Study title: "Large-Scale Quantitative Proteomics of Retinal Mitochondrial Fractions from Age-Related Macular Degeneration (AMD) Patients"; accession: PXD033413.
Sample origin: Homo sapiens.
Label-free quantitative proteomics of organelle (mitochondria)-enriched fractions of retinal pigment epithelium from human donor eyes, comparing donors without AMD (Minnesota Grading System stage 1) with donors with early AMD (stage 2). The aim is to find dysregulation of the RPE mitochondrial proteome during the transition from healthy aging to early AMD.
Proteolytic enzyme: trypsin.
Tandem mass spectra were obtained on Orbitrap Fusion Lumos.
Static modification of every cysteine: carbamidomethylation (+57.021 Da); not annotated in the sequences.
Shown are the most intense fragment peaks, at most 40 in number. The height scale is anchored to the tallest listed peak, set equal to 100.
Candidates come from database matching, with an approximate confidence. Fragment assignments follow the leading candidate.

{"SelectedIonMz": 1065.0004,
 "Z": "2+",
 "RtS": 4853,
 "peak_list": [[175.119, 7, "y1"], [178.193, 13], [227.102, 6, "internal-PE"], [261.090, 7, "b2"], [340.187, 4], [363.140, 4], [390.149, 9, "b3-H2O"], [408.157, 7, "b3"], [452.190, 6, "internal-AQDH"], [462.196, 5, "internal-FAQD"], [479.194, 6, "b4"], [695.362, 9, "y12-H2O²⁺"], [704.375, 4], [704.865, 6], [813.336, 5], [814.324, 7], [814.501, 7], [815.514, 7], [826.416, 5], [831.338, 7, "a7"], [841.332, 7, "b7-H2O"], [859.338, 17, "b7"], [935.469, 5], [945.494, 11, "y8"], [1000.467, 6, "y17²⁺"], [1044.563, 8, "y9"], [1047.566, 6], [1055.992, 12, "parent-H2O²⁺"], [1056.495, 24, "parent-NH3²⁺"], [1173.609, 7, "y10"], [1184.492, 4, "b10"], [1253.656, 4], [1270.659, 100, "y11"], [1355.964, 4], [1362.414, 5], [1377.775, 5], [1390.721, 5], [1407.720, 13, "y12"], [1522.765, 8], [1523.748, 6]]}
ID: EMFAQDHPEVNSLEEVVR (0.99)
Modified residues: none
Formula: C91H141N25O32S
Monoisotopic mass: 2127.9895 Da
Mass error: -1.5 ppm
Intensity explained: 71%
Protein: NADP-dependent malic enzyme, mitochondrial (ME3, Q16798)
Residues whose order the peaks leave open: Q5-D6, N11-V17